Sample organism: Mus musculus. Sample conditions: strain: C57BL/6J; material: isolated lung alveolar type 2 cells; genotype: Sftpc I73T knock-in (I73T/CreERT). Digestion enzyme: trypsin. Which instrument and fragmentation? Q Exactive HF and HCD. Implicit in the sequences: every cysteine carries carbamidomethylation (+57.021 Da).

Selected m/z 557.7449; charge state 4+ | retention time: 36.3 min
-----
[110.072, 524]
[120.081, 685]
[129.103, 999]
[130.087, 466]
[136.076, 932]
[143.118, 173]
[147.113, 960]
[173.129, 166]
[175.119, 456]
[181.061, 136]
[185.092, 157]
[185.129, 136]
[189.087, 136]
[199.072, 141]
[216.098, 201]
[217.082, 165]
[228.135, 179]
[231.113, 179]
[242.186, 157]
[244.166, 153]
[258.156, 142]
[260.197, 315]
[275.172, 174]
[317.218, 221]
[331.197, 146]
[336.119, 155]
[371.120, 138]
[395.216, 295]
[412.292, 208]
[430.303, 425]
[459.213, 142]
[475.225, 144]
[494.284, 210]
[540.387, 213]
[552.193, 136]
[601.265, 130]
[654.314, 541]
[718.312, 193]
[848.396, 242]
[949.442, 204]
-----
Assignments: 175.119 is y1, 459.213 is y3, 718.312 is y5, 601.265 is y10^2, 336.119 is b3, 552.193 is b5, 258.156 is y2-CH4SO, 395.216 is y3-CH4SO, 494.284 is y4-CH4SO, 654.314 is y5-CH4SO, 848.396 is y7-CH4SO, 949.442 is y8-CH4SO, 110.072 is immonium H, 120.081 is immonium F, 136.076 is immonium Y
Call: YGDSEFTVQSTTGHCVHM[Oxidation]R
Match probability: 0.90
Modified residues: oxidation on M18
Chemical formula: C92H138N28O33S2
Calculated monoisotopic mass: 2226.9423 Da
Mass error: +3.7 ppm
Matched intensity: 43%
Bonds covered: 6 of 18
Protein: Heterogeneous nuclear ribonucleoprotein F (Hnrnpf, Q9Z2X1)
Residues: 276-294
Neutral mass: 2226.950 Da
Order taken from the database: Y1-D3, S4-E5, F6-Q9, S10-H14, C15-V16, H17-M18